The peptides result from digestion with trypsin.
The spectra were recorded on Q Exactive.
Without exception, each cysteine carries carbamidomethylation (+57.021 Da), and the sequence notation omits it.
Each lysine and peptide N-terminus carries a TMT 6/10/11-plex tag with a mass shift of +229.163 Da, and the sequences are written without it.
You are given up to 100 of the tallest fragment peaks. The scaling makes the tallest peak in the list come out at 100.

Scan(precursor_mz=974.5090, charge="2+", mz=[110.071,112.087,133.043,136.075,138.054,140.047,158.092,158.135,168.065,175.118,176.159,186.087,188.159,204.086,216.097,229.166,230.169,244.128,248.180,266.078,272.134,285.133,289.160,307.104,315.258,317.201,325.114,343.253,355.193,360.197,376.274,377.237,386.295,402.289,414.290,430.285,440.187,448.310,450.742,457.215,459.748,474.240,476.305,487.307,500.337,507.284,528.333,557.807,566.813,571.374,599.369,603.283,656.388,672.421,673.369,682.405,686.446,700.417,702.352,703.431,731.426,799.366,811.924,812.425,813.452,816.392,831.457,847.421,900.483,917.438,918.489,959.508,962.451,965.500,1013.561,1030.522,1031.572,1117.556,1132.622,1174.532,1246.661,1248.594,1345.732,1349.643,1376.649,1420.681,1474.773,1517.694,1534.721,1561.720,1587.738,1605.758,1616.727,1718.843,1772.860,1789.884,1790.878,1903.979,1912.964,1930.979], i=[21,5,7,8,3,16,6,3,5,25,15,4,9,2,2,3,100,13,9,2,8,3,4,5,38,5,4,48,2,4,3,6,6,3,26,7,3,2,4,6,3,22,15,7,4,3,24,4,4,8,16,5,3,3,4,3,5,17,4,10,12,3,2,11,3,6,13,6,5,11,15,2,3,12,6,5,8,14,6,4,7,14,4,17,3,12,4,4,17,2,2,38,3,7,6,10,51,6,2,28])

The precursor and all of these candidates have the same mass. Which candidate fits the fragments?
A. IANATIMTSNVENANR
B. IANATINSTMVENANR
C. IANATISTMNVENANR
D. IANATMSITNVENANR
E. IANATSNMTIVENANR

(D)
How many b and y ions match? 21 for A, 19 for B, 21 for C, 27 for D and 19 for E.

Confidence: confident
Fragment annotation: 230.169 -> whole tag; 343.253 -> b1; 315.258 -> a1; 1605.758 -> y15; 414.290 -> b2; 175.118 -> y1; 528.333 -> b3; 474.240 -> y4; 1534.721 -> y14; 700.417 -> b5; 1349.643 -> y12; 599.369 -> b4; 918.489 -> b7; 1248.594 -> y11; 1117.556 -> y10; 831.457 -> b6; 1420.681 -> y13; 965.500 -> parent-H2O++; 917.438 -> y8; 571.374 -> a4; 272.134 -> y2-NH3; 1031.572 -> b8; 1246.661 -> b10; 457.215 -> y4-NH3; 1132.622 -> b9; 158.092 -> y1-NH3; 386.295 -> a2; 1013.561 -> b8-H2O; 816.392 -> y7; 1030.522 -> y9; 900.483 -> b7-H2O; 112.087 -> immonium R-NH3; 603.283 -> y5; 1345.732 -> b11; 500.337 -> a3; 1474.773 -> b12; 186.087 -> internal AN; 702.352 -> y6; 1517.694 -> y14-NH3; 360.197 -> y3; 289.160 -> y2; 799.366 -> y7-NH3; 682.405 -> b5-H2O; 672.421 -> a5; 813.452 -> b6-H2O; 216.097 -> internal TN; 1587.738 -> y15-H2O